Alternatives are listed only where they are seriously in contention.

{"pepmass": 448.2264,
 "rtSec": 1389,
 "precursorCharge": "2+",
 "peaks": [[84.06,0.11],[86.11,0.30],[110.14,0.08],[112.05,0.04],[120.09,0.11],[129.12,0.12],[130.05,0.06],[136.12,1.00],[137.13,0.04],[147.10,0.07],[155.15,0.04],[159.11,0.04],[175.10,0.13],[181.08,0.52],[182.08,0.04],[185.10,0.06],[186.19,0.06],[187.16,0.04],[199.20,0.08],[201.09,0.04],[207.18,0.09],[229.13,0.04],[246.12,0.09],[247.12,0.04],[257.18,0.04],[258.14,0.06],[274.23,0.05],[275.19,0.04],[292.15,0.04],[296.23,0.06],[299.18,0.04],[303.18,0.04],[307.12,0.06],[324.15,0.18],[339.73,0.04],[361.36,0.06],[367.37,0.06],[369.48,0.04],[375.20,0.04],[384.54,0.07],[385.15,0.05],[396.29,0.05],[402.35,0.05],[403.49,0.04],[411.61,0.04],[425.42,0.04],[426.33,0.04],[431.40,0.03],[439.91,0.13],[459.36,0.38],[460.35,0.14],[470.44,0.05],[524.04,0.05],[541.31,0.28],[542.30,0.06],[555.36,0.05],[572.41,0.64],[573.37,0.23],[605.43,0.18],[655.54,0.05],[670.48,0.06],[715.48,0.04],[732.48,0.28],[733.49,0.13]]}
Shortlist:
1. YC(cam)IGQVR | 0.99
Modifications: carbamidomethylation on C2 | Calculated monoisotopic mass: 894.4382 Da | Precursor mass error: +0.1 ppm | Intensity explained: 37% | Bonds covered: 6 of 6 | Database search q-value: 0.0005 | Source protein: Glycoprotein (TGME49_214790, A0A125YXQ7) | Residues: 205-211 | Order not shown by the fragments: none
Ion assignments: 86.11 -> immonium L/I, 175.10 -> y(1), 257.18 -> y(2)-NH3, 274.23 -> y(2), 296.23 -> a(2), 324.15 -> b(2), 402.35 -> y(3), 459.36 -> y(4), 460.35 -> y(4) isotope, 555.36 -> y(5)-NH3, 572.41 -> y(5), 573.37 -> y(5) isotope, 732.48 -> y(6), 733.49 -> y(6) isotope

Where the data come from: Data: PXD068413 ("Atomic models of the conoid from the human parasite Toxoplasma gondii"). The sample is from Toxoplasma gondii. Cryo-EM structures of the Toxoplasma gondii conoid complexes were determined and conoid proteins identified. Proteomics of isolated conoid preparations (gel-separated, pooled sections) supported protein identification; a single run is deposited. Protease for the digest: trypsin. Instrument for these spectra: Orbitrap Eclipse. Fragment masses are of low resolution, good to about 0.5 m/z.